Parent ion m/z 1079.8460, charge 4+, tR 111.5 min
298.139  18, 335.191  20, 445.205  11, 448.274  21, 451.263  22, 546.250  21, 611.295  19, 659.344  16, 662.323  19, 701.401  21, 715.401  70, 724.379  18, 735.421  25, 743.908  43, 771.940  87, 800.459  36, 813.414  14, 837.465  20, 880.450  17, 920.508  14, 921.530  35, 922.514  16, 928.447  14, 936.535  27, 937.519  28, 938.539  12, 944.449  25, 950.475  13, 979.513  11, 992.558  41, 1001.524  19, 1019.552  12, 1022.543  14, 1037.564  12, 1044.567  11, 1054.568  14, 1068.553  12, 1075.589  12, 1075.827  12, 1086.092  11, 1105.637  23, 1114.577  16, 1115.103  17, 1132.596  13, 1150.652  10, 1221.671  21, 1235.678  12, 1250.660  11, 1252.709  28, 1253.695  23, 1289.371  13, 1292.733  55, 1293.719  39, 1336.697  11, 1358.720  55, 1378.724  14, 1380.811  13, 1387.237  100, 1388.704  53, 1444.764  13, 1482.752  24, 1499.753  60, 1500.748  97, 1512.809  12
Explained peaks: no assignments
What it could be: no peptide assigned

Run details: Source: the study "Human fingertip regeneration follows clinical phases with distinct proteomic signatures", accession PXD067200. The biological source of the sample is Homo sapiens. Proteins were proteolysed with trypsin. Analysis was carried out on Q Exactive HF.